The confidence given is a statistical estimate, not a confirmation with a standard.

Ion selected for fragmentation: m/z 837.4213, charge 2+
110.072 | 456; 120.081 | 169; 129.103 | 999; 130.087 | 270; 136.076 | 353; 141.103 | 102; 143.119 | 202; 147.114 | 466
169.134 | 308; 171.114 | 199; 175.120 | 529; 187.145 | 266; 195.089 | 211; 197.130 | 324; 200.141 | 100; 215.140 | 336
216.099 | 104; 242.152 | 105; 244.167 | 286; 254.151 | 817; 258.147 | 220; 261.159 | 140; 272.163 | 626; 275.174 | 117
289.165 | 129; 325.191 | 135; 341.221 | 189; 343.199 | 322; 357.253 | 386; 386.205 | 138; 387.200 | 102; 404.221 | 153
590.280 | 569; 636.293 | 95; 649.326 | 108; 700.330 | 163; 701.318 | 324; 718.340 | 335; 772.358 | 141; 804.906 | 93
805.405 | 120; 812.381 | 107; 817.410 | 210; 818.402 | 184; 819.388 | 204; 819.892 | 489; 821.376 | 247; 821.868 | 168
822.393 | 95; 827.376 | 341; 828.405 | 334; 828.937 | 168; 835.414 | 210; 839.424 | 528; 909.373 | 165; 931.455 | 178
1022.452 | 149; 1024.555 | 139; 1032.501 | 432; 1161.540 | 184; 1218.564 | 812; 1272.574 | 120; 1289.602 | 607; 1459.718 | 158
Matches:
1. LTGLAGETNVQGEEQK, probability 0.99
Modified residues: none
Chemical formula: C69H116N20O28
Monoisotopic mass: 1672.8268 Da
Matched intensity: 61%
Cleavages seen: 13 of 15
Residues the ladder does not order: L1-T2, G12-E13
Peaks accounted for:
y1-H2O	129.103
y1-NH3	130.087
internal GL-CO	143.119
y1	147.114
internal GL	171.114
a2	187.145
b2-H2O	197.130
b2	215.140
internal TN	216.099
internal GLA	242.152
a3	244.167
b3-H2O	254.151
y2-NH3	258.147
b3	272.163
y2	275.174
internal TGLA	343.199
y3-H2O	386.205
y3	404.221
y5	590.280
y12-H2O++	636.293
y6-H2O	700.330
y6-NH3	701.318
y6	718.340
y7	817.410
b9-H2O	839.424
y8	931.455
y9	1032.501
y10	1161.540
y11	1218.564
y12-NH3	1272.574
y12	1289.602
y14	1459.718

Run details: Enzymatic digestion was performed using trypsin. Ions fragmented via HCD.